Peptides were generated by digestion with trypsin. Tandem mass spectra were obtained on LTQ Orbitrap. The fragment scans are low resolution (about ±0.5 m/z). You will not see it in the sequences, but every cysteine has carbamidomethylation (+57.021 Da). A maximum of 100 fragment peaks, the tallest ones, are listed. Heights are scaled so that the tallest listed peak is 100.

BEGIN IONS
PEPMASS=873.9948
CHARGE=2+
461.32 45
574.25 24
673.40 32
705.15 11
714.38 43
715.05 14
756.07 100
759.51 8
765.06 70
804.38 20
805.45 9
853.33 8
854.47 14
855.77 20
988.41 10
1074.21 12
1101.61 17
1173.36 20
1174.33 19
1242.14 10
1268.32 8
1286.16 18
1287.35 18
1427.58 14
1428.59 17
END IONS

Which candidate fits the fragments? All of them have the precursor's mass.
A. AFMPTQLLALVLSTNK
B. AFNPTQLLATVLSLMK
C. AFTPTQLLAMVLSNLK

C. b and y ion matches: 1 for A, 1 for B and 12 for C.

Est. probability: 99%
Peaks accounted for:
* 461.32 = y4+
* 574.25 = y5+
* 673.40 = y6+
* 804.38 = y7+
* 988.41 = y9+
* 1101.61 = y10+
* 1427.58 = y13+
* 714.38 = y13++
* 765.06 = y14++
* 759.51 = b7+
* 1173.36 = b11+
* 756.07 = y14-H2O++
* 854.47 = b8-H2O+
* 805.45 = y7+ iso1
* 1174.33 = b11+ iso1